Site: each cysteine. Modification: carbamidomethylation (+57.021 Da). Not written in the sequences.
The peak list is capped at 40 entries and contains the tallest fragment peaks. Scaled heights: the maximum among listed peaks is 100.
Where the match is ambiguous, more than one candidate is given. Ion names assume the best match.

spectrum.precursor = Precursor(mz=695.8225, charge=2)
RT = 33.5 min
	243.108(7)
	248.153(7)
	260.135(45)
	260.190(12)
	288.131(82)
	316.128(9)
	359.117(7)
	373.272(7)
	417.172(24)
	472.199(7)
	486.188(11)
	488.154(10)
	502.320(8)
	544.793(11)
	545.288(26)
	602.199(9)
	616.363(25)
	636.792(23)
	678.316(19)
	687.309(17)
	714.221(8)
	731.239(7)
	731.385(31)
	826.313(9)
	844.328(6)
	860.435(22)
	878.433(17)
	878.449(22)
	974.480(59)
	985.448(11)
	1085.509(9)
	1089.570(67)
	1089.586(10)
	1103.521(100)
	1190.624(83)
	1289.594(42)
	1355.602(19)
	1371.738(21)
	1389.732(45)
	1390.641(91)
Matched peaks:
260.190  y2
373.272  y3
502.320  y4
616.363  y5
731.385  y6
860.435  y7
974.480  y8
1103.521  y9
1289.594  y10
288.131  b2
417.172  b3
1085.509  y9-H2O
636.792  y10-NH3(2+)
260.135  a2
687.309  precursor-NH3(2+)
1390.641  precursor
316.128  WE internal
359.117  NED internal
472.199  DNEI internal
Rank 1: TWENEDNEILK
Assignment confidence: 99%
Could also be: nothing close
Modifications: none | Calculated monoisotopic mass: 1389.6412 Da | Residues the ladder does not order: L10-K11

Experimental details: The sample was digested using trypsin.